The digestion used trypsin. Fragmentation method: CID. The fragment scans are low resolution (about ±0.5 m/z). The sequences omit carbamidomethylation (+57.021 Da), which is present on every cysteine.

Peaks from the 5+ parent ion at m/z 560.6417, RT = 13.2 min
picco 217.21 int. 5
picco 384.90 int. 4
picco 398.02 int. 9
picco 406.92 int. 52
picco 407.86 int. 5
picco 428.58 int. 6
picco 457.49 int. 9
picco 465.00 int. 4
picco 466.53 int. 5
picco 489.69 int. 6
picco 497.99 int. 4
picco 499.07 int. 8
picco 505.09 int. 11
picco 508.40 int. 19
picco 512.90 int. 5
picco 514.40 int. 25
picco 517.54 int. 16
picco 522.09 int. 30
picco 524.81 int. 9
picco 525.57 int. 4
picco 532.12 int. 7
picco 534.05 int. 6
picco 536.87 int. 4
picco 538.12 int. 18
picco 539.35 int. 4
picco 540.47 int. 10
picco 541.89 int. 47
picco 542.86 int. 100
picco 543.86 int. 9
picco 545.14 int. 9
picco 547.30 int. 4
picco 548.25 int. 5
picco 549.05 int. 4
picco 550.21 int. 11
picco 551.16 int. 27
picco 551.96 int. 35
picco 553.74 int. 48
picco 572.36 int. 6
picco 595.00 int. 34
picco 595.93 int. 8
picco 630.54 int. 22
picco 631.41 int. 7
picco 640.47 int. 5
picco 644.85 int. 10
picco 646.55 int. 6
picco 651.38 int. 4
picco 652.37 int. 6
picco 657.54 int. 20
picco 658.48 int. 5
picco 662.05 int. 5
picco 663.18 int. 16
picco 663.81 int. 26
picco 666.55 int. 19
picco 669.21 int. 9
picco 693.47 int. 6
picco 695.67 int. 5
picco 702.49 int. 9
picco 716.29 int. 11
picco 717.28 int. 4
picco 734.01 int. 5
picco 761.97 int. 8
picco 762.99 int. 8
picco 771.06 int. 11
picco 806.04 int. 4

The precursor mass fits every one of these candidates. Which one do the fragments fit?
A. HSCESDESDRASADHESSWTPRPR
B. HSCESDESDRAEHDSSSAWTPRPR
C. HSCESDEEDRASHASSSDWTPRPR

Best fit: C

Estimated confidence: 99%
Annotation:
406.92,y6^2+
595.00,y10^2+
630.54,y11^2+
716.29,b6
545.14,b9^2+
702.49,b12^2+
771.06,b13^2+
538.12,b14^3+
514.40,b13^3+ or b4
717.28,b6 M+1